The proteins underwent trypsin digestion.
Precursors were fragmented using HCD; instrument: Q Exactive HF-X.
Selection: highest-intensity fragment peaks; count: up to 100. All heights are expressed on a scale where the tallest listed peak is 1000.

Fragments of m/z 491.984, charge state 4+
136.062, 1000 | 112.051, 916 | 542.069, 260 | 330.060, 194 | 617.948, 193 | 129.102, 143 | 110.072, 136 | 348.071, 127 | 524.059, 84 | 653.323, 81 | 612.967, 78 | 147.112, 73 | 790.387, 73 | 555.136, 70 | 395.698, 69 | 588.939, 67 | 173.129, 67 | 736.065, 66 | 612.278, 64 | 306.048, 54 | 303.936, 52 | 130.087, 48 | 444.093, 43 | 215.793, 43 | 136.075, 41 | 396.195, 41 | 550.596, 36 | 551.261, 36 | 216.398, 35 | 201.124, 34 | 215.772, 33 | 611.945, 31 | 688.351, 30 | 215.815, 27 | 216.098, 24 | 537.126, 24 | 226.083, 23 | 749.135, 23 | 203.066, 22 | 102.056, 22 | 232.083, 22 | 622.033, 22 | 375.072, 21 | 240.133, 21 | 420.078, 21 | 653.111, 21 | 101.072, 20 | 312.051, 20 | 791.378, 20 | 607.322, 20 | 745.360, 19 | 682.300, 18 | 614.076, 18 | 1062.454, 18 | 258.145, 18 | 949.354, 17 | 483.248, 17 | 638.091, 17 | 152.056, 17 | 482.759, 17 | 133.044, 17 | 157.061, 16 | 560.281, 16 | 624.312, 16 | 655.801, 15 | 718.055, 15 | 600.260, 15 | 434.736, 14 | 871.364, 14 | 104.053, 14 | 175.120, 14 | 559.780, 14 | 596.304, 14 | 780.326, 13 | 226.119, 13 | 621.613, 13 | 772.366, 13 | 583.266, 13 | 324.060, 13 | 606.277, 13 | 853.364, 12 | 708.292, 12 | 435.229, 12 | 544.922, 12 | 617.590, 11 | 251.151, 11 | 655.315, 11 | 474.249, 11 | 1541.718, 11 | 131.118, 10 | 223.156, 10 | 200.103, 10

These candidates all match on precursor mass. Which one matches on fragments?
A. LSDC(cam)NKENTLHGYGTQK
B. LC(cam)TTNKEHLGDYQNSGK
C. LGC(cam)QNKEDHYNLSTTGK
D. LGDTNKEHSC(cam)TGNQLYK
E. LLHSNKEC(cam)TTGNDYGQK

A fits best. Matches among the b and y ions: 13 for A, 3 for B, 2 for C, 2 for D and 2 for E.

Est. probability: 0.99
Peak annotations: Q immonium 101.072 | E immonium 102.056 | H immonium 110.072 | y(1)-H2O 129.102 | y(1)-NH3 130.087 | C(cam) immonium 133.044 | Y immonium 136.075 | y(1) 147.112 | a(2) 173.129 | b(2) 201.124 | y(2)-NH3 258.145 | y(7) 2+ 395.698 | y(14) 3+ 550.596 | y(10) 2+ 559.780 | y(10) 2+ 13C 560.281 | y(15) 3+ 588.939 | y(5) 596.304 | y(16) 3+ 617.948 | y(11) 2+ 624.312 | y(6) 653.323 | y(12) 2+ 688.351 | y(7)-H2O 772.366 | y(7) 790.387 | b(9) 1062.454